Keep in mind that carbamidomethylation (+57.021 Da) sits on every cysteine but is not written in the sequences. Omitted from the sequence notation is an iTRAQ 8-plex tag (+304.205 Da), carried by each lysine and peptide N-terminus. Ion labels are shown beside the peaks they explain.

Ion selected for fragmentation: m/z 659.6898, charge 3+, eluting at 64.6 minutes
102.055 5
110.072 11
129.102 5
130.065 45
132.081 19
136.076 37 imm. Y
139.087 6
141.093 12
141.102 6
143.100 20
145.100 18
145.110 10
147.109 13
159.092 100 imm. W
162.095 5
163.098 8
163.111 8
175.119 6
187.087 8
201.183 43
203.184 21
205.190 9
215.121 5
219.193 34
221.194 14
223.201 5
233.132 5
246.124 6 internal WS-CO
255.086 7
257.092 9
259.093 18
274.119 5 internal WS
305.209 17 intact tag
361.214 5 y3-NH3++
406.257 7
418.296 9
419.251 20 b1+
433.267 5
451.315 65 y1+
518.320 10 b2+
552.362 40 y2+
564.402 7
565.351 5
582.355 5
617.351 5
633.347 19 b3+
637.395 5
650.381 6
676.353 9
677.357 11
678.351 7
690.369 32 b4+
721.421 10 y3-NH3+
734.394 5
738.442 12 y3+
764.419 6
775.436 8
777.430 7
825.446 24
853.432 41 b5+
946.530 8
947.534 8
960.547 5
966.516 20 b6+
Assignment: NVDGYIWSWTK
Probability: 99%
Molecular formula: C79[13C]14H137N21[15N]2O24 | Intensity explained: 45% | Bond coverage: 9 of 10 | Source protein: Mast cell carboxypeptidase A (CPA3, P15088) | Organism: Homo sapiens | Neutral mass: 1976.048 Da | Termini: one end was not made by the enzyme

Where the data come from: Species of origin: Homo sapiens. Experimental condition: material: uterosacral ligament connective tissue. The digestion used trypsin. MS/MS acquired on Q Exactive.